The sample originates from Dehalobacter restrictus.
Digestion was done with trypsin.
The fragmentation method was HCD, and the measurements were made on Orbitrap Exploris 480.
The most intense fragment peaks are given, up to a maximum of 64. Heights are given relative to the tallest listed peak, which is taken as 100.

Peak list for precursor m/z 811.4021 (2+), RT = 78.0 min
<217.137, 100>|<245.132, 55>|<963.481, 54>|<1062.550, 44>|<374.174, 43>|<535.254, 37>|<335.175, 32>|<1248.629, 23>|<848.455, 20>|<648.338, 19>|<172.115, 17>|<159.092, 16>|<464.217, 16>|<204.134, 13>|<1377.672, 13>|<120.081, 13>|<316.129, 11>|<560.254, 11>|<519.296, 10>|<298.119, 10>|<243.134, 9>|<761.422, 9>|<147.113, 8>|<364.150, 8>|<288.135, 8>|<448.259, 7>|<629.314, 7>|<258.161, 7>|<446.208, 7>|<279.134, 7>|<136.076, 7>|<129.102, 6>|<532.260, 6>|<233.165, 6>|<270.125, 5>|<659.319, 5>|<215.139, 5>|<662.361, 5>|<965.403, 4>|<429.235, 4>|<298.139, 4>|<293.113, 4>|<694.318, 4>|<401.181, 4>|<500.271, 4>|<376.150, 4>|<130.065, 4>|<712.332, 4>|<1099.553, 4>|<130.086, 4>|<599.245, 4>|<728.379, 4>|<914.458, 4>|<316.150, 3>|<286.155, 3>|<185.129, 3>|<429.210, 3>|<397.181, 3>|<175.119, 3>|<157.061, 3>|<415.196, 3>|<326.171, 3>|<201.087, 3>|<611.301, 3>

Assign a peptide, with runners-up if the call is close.
MLEWVDSLIAEMGK, secure, 99%

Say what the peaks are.
129.102 y1-H2O | 130.086 y1-NH3 | 147.113 y1 | 159.092 Imm-W | 185.129 IA internal | 201.087 AE internal | 204.134 y2 | 215.139 LE-CO internal | 217.137 a2 | 243.134 LE internal | 245.132 b2 | 258.161 WV-CO internal | 286.155 WV internal | 288.135 EW-CO internal | 298.119 EW-H2O internal | 298.139 DSL-H2O internal | 316.129 EW internal | 316.150 DSL internal | 335.175 y3 | 374.174 b3 | 401.181 WVD internal | 415.196 EWV internal | 429.210 LEW internal | 429.235 DSLI internal | 446.208 y4-H2O | 464.217 y4 | 532.260 a4 | 535.254 y5 | 560.254 b4 | 648.338 y6 | 659.319 b5 | 761.422 y7 | 848.455 y8 | 963.481 y9 | 1062.550 y10 | 1248.629 y11 | 1377.672 y12

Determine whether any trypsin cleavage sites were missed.
There are none.

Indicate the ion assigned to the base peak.
Peak at m/z 217.137, assigned a2: the first 2 residues (ML), charge 1+, minus CO.